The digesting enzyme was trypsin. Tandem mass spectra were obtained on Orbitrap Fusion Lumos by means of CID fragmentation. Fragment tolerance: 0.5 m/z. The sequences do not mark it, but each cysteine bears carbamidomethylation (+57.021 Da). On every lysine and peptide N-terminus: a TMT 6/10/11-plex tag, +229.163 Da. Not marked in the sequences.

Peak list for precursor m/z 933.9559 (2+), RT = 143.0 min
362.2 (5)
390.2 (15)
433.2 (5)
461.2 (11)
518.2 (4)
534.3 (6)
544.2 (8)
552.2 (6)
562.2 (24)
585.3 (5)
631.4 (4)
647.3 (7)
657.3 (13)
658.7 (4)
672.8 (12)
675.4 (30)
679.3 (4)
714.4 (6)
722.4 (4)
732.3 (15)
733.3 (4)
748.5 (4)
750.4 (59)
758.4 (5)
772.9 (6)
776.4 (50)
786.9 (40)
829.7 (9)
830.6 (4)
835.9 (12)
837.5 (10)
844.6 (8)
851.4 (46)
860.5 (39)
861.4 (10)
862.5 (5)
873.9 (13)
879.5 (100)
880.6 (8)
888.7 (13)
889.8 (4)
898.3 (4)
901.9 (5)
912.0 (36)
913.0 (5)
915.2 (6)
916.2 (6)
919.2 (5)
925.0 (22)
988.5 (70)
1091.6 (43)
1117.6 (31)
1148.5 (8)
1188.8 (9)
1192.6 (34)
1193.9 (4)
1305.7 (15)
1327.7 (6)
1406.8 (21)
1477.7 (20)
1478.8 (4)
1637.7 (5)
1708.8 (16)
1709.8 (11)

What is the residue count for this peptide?
It contains 14 residues.

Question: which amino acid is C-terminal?
The residue is phenylalanine (F).

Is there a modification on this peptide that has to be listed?
No, there is none to report.

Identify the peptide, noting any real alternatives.
1. CATITPDEARVEEF, 0.99

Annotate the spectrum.
a1 (362.2), b1 (390.2), a2 (433.2), b2 (461.2), a3 (534.3), b3-H2O (544.2), b3 (562.2), a4 (647.3), b4-H2O (657.3), b10++ (672.8), b4 (675.4), y5 (679.3), y6-H2O (732.3), y6-H2O M+1 (733.3), a5 (748.5), y6 (750.4), b5-H2O (758.4), b5 (776.4), b12++ (786.9), b13++ (851.4), y7 (879.5), y7 M+1 (880.6), precursor-H2O++ (925.0), b7 (988.5), y9 (1091.6), b8 (1117.6), y10 (1192.6), y11 (1305.7), b10-NH3 (1327.7), y12 (1406.8), y13 (1477.7), y13 M+1 (1478.8)

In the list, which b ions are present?
b1, b2, b3, b4, b5, b7, b8, b10, b12 and b13.

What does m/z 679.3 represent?
mz=679.3; ion=y5; description=the last 5 residues (RVEEF), charge 1+